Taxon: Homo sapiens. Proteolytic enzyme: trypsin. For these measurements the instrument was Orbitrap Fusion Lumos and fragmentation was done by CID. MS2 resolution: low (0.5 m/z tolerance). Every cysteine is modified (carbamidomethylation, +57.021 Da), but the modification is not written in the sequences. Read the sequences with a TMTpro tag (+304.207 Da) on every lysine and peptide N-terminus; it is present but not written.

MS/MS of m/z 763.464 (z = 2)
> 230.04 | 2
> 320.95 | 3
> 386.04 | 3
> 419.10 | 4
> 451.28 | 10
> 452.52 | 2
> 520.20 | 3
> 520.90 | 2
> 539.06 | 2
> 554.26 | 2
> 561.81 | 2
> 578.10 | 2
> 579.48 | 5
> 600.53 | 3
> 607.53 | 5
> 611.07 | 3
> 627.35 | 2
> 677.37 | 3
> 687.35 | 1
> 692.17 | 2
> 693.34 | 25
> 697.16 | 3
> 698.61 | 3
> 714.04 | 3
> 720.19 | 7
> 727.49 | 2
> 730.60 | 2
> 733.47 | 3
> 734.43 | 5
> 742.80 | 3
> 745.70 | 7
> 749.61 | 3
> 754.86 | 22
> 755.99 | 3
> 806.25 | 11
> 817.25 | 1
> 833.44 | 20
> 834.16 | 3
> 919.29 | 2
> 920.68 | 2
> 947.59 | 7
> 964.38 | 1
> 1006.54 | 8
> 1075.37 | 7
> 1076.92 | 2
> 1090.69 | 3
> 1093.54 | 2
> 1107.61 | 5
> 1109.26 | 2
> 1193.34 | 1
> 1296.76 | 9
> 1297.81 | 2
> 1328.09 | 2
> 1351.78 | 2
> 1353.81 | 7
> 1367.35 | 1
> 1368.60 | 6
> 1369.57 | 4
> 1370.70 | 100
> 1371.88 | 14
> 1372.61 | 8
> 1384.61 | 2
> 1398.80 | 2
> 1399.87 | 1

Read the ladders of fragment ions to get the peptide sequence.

Since the precursor at m/z 763.464 has charge 2+, its neutral mass is 1524.913 Da.

The y series goes from the C-terminus, and its starting value is water plus a proton (19.018):
y1 451.28: +432.26 = K(+304.21)
y3 693.34: +242.06 = a gap that could be E + L/I, or N + Q
y4 806.25: +112.91 = L/I
y6 1006.54: +200.29 = a gap that could be A + E, or L/I + S, or T + V
y7 1107.61: +101.07 = T
From the last y ion to the whole peptide (MH+): 418.31 = N with the terminal +304.21

b series | from N-terminus | start H+ (1.007):
b1 419.10: +418.09 = N with the terminal +304.21
b2 520.20: +101.10 = T
b4 720.19: +199.99 = a gap that could be A + E, or L/I + S, or T + V
b5 833.44: +113.25 = L/I
b6 947.59: +114.15 = N
b7 1075.37: +127.78 = Q
Spacing between the final b ion and MH+ minus water: 432.54 = K(+304.21)

Putting the steps together: NT(199.99 Da)LNQK. This is not a full sequence. I and L are not distinguished.

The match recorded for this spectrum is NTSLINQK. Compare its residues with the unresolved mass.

199.99: SL, 200.116 by calculation
Total: 1524.912 Da calculated, 1524.913 Da from the precursor.

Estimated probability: 99%
Fragment matches: y3 693.34; b5 833.44; y4 806.25; y1 451.28; y6 1006.54; b6 947.59; b4 720.19; b7 1075.37; y7 1107.61; b1 419.10; b2 520.20; y7-NH3 1090.69; y7^2+ 554.26